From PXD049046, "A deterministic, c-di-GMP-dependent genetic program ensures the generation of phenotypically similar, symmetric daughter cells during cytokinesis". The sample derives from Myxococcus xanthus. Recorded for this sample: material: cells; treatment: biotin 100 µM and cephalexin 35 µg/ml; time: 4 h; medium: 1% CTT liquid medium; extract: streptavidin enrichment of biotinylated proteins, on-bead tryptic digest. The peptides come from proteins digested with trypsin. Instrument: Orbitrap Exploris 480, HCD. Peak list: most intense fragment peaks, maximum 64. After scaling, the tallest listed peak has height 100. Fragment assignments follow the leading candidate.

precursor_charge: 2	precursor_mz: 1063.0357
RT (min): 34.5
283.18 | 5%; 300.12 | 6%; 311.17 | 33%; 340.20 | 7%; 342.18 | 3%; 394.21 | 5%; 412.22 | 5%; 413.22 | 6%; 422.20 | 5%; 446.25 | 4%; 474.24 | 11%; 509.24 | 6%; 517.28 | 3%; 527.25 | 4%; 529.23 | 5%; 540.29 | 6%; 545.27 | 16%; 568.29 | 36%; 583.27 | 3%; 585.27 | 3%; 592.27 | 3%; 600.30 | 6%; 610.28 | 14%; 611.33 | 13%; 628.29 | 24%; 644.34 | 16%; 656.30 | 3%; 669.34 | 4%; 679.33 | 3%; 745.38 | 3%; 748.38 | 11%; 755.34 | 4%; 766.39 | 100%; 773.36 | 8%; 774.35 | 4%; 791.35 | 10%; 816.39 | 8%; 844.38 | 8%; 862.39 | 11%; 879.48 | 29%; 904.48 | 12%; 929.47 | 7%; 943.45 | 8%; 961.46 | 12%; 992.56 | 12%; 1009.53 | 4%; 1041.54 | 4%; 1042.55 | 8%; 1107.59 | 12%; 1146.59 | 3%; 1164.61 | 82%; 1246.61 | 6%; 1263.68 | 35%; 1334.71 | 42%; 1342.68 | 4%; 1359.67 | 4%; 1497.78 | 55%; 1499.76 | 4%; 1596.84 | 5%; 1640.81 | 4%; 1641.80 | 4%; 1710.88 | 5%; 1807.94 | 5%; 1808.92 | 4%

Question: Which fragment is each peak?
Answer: y3 = 340.20, y5 = 568.29, y6 = 669.34, y7 = 766.39, y8 = 879.48, y9 = 992.56, y10 = 1107.59, y11 = 1164.61, y12 = 1263.68, y13 = 1334.71, y14 = 1497.78, y15 = 1596.84, y16 = 1710.88, y17 = 1807.94, y17 2+ = 904.48, b5 = 529.23, b6 = 628.29, b7 = 791.35, b8 = 862.39, b9 = 961.46, b13 = 1359.67, y7-H2O = 748.38, y11-H2O = 1146.59, b3-H2O = 300.12, b6-H2O = 610.28, b8-H2O = 844.38, b9-H2O = 943.45, a6 = 600.30, int PNV = 311.17, int PML = 342.18, int PMLA = 413.22, int PNVY = 474.24, int PTPML = 540.29, int PNVYA = 545.27, int PTPMLA = 611.33, int PNVYAV = 644.34

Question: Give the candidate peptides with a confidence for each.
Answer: TSEPNVYAVGDIIPTPMLAH
Assignment confidence: firm, 99%
Competing matches: none close

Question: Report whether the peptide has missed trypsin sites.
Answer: No site was missed.